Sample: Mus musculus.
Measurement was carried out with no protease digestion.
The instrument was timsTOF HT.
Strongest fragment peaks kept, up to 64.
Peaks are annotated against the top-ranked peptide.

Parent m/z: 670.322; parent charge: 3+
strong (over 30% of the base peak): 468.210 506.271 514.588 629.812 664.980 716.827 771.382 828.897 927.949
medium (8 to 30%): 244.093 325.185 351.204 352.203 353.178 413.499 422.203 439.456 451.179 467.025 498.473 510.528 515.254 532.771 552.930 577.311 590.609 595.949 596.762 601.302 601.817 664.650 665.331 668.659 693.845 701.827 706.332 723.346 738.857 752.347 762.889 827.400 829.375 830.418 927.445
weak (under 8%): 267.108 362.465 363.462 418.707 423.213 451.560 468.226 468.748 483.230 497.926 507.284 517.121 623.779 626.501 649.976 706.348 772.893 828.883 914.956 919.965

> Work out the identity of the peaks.
352.203 y3+, 506.271 y5+, 577.311 y6+, 706.348 y7+, 532.771 y10++, 601.302 y11++, 629.812 y12++, 771.382 y14++, 828.897 y15++, 552.930 y15+++, 353.178 b3+, 468.210 b4+, 716.827 b12++, 752.347 b13++, 829.375 b15++, 927.445 b17++, 451.179 b4-NH3+, 325.185 a3+, 664.650 precursor-NH3+++, 244.093 int(QD), 267.108 int(HE), 351.204 int(PGPV), 927.949 b17++ isotope

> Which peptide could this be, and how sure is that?
(-17.03)-QLQDPWGHETKEAPGPVH (very high, 99%)